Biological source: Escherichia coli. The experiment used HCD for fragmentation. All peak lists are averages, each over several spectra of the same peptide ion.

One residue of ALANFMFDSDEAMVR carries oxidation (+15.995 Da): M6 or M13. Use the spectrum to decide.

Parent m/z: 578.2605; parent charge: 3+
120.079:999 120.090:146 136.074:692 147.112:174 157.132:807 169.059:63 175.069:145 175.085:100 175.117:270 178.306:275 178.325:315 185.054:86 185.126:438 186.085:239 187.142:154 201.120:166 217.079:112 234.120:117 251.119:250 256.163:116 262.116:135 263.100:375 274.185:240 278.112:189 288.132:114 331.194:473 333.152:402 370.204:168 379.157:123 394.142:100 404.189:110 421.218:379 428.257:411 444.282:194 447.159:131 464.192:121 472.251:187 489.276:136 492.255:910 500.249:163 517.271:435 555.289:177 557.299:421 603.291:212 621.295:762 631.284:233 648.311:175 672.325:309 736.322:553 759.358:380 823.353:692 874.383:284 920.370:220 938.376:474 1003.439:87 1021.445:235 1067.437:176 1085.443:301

The fragment evidence, y4 at 492.255, y5 at 621.295 and y7 at 823.353, agrees with M13 but not with M6. The modification sits at M13, so the peptide is ALANFMFDSDEAM[Oxidation]VR.

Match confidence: firm
Ions assigned:
ion	m/z
imm(F)	120.079
a2	157.132
y1	175.117
b2	185.126
internal AN	186.085
internal NF-CO	234.120
b3	256.163
internal NF	262.116
internal FD	263.100
y2	274.185
internal ANF	333.152
b4	370.204
internal MFD	394.142
y3-NH3	404.189
y3	421.218
y4-CH4SO	428.257
internal ANFM	464.192
a5	489.276
y4	492.255
b5-NH3	500.249
b5	517.271
y5-CH4SO	557.299
y5-H2O	603.291
y5	621.295
b6-NH3	631.284
b6	648.311
y6-CH4SO	672.325
y6	736.322
y7-CH4SO	759.358
y7	823.353
y8-CH4SO	874.383
y8-H2O	920.370
y8	938.376
y9-CH4SO	1021.445
y9-H2O	1067.437
y9	1085.443